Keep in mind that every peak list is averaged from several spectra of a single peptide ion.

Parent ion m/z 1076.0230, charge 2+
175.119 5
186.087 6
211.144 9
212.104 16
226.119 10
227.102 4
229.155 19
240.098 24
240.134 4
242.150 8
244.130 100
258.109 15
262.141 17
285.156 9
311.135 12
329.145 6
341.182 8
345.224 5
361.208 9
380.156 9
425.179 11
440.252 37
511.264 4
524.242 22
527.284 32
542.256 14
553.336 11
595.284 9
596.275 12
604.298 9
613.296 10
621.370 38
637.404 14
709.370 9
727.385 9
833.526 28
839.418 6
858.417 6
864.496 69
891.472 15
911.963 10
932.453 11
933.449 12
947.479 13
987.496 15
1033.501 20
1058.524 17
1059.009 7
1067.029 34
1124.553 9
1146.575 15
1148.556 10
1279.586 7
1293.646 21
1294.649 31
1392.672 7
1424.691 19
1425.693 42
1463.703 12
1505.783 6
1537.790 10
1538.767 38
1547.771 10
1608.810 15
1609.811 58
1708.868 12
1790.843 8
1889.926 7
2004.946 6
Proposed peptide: EQANVALMFLTGRDN[Deamidated]EVDK, high, 90% or EQAN[Deamidated]VALMFLTGRDNEVDK, very low, 5%
Same sequence; the site is what is uncertain.
Modified residues: deamidation on N15
Calculated mass: 2150.0314 Da
Share of listed intensity explained: 50%
Backbone bonds with an ion: 11 of 18
Taxon: Escherichia coli
Residues whose order the peaks leave open: E1-Q2, F9-T11, G12-E16
Marked peaks (first sequence):
- internal AN, 186.087
- b2-18, 240.098
- y2-18, 244.130
- b2, 258.109
- y2, 262.141
- internal ANV, 285.156
- b3-18, 311.135
- b3, 329.145
- y3, 361.208
- b4-18, 425.179
- b5-18, 524.242
- b5, 542.256
- b6-18, 595.284
- b6-17, 596.275
- b6, 613.296
- b7-17, 709.370
- b8-18, 839.418
- y7-18, 858.417
- y16^2+, 911.963
- y8, 933.449
- y17^2+, 947.479
- parent-18^2+, 1067.029
- y11, 1294.649
- y12, 1425.693
- y13, 1538.767
- y14, 1609.811
- y15, 1708.868
- b16, 1790.843
- b17, 1889.926
- b18, 2004.946

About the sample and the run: The analysed material came from Escherichia coli. Fragmentation = HCD.